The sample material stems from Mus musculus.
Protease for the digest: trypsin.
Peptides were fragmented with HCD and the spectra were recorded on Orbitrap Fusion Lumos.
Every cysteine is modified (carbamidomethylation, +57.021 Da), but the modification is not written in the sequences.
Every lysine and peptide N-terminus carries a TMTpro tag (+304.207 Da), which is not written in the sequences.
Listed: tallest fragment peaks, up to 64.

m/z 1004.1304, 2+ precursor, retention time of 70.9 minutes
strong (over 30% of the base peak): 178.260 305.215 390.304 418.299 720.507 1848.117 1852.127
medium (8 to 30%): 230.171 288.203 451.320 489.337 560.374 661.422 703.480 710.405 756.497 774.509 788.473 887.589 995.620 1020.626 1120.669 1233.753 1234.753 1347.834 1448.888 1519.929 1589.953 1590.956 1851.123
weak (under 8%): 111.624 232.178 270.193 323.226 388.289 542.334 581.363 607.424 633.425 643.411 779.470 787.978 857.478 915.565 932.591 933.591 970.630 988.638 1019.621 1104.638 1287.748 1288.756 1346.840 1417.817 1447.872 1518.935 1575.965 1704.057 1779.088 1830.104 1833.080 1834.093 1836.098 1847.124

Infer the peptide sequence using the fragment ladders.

Precursor m/z = 1004.1304, charge = 2+, neutral mass = 2006.246 Da.

Start at 19.018 (water plus a proton) and follow the y series from the C-terminus:
y1 451.320: +432.302 = K(+304.21)
y2 607.424: +156.104 = R
y3 720.507: +113.083 = L/I
y5 932.591: +212.084 = possibly D + P
y6 1019.621: +87.030 = S
y7 1120.669: +101.048 = T
y8 1233.753: +113.084 = L/I
y9 1346.840: +113.087 = L/I
y10 1447.872: +101.032 = T
y12 1589.953: +142.081 = a mass that would fit A + A
Final y -> MH+: 417.30 = L/I with the terminal +304.21

b ladder (N-terminus first), start = proton (1.007):
b1 418.299: +417.292 = L/I with the terminal +304.21
b2 489.337: +71.038 = A
b3 560.374: +71.037 = A
b4 661.422: +101.048 = T
b5 774.509: +113.087 = L/I
b6 887.589: +113.080 = L/I
b7 988.638: +101.049 = T
b ion 1287.748: +299.110 = a gap of unknown composition
Delta mass, final b ion to full peptide (MH+ minus water): 701.49 = a gap of unknown composition

Reading, N- to C-terminus: LAATLLTS<gap 212.084>LRK (unresolved stretches are given as masses). Leu and Ile weigh the same, so both are written L.

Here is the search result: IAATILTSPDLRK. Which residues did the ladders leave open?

212.084 Da is PD, whose residues add up to 212.080.
Peptide mass: 2006.239 Da (calculated).

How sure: 99%
Peaks accounted for:
270.193: int(LR)
305.215: intact tag
390.304: a1+
418.299: b1+
451.320: y1+
489.337: b2+
560.374: b3+
607.424: y2+
633.425: a4+
643.411: b4-H2O+
661.422: b4+
703.480: y3-NH3+
720.507: y3+
756.497: b5-H2O+
774.509: b5+
887.589: b6+
915.565: y5-NH3+
932.591: y5+
933.591: y5+ 13C
970.630: b7-H2O+
988.638: b7+
995.620: precursor-NH3++
1019.621: y6+
1020.626: y6+ 13C
1120.669: y7+
1233.753: y8+
1234.753: y8+ 13C
1287.748: b10+
1346.840: y9+
1447.872: y10+
1518.935: y11+
1589.953: y12+